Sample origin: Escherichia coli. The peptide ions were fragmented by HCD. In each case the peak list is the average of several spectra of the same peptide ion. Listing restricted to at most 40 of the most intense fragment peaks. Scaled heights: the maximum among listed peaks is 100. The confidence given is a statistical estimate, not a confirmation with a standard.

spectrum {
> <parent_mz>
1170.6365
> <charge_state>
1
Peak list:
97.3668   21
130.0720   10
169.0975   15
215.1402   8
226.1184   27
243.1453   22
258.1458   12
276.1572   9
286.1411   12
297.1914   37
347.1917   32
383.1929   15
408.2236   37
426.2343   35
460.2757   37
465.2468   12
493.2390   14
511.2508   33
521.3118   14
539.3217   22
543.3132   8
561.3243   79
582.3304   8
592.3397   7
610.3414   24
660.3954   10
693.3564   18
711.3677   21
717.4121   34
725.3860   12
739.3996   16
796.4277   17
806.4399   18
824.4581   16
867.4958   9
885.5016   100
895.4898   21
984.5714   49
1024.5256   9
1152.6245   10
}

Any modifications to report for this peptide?
Negative.

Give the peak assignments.
int(PA) 169.0975; int(TL) 215.1402; int(PAG) 226.1184; a3 258.1458; y2 276.1572; b3 286.1411; y3 347.1917; b4 383.1929; int(PAGVT) 426.2343; y4 460.2757; b6-H2O 493.2390; b6 511.2508; int(PAGVTL) 539.3217; y5 561.3243; y6 660.3954; b8-H2O 693.3564; b8 711.3677; y7 717.4121; b9-H2O 806.4399; b9 824.4581; y9-H2O 867.4958; y9 885.5016; b10 895.4898; y10 984.5714; b11 1024.5256; p-H2O 1152.6245

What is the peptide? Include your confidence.
ADVPAGVTLAEK
Match confidence: 0.99
Runners-up: none in contention

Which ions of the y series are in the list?
y2, y3, y4, y5, y6, y7, y9 and y10.